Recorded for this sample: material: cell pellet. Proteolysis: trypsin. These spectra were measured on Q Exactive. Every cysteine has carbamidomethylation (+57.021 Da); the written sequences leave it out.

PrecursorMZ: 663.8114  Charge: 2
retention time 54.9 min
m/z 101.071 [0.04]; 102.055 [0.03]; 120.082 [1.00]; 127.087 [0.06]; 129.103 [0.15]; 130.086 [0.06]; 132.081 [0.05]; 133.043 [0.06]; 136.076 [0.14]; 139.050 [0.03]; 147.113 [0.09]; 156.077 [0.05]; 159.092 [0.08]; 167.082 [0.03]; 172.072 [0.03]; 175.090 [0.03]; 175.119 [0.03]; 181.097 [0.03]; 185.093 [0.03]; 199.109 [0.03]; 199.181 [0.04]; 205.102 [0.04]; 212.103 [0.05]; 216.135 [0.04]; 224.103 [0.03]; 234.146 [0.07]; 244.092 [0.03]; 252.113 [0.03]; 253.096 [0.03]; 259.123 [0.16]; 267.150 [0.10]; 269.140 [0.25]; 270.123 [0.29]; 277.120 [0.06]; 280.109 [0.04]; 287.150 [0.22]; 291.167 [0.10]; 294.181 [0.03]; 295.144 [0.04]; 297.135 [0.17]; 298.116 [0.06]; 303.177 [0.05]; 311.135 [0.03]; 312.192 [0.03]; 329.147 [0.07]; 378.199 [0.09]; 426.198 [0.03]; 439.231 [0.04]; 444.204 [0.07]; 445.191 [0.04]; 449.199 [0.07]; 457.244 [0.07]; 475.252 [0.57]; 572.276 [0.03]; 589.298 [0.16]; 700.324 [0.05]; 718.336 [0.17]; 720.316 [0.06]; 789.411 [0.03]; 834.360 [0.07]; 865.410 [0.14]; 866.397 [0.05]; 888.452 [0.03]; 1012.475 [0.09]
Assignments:
147.113 → y1+ +K
234.146 → y2+ +S
291.167 → y3+ +G
378.199 → y4+ +S
475.252 → y5+ +P
589.298 → y6+ +N
718.336 → y7+ +E
865.410 → y8+ +F
1012.475 → y9+ +F
129.103 → y1-H2O+
130.086 → y1-NH3+
216.135 → y2-H2O+
457.244 → y5-H2O+
572.276 → y6-NH3+
700.324 → y7-H2O+
297.135 → b2-H2O+
298.116 → b2-NH3+
444.204 → b3-H2O+
445.191 → b3-NH3+
720.316 → b5-H2O+
834.360 → b6-H2O+
101.071 → a1+
287.150 → a2+
167.082 → int(PS-H2O)
185.093 → int(PS)
212.103 → int(NP)
244.092 → int(EN)
267.150 → int(FF-CO)
277.120 → int(FE)
295.144 → int(FF)
329.147 → int(PSGS)
102.055 → imm E
120.082 → imm F
159.092 → imm W
Sequence: QWFFENPSGSK - 0.99
PTMs: none
Molecular formula: C62H83N15O18
Monoisotopic mass: 1325.6041 Da
Precursor error: +3.2 ppm
Bonds covered: 9 of 10
Order not shown by the fragments: Q1-W2